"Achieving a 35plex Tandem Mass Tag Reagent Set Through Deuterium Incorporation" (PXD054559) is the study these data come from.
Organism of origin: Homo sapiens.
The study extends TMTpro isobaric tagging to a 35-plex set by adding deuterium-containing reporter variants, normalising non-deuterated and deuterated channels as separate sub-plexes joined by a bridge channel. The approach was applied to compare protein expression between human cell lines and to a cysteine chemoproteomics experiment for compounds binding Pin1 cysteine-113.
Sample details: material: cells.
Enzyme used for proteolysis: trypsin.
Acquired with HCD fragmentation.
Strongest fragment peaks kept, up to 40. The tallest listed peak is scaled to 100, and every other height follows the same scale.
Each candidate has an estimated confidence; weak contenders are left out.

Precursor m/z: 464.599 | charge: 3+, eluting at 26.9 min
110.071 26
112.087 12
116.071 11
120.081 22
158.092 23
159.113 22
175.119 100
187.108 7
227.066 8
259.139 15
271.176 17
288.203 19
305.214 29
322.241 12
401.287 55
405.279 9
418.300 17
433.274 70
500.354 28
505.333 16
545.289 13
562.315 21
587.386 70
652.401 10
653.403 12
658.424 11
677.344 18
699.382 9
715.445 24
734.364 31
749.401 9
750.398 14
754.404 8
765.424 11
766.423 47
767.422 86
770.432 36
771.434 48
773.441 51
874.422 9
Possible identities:
1. [TMTpro]-QEN[Deamidated]GASVILR (confident, 99%)
Theoretical neutral mass: 1390.7741 Da; Share of listed intensity explained: 56%; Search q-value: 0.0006; Protein: Elongation factor 1-delta (EEF1D, P29692); Location: 39-48
Peak annotations:
imm R-NH3: 112.087
y1-NH3: 158.092
int SV-CO: 159.113
y1: 175.119
int SV: 187.108
y2-NH3: 271.176
y2: 288.203
tag ion: 305.214
y3: 401.287
a1: 405.279
b1: 433.274
y4: 500.354
b2-NH3: 545.289
b2: 562.315
y5: 587.386
y6: 658.424
b3: 677.344
y7: 715.445
b4: 734.364
b6-H2O: 874.422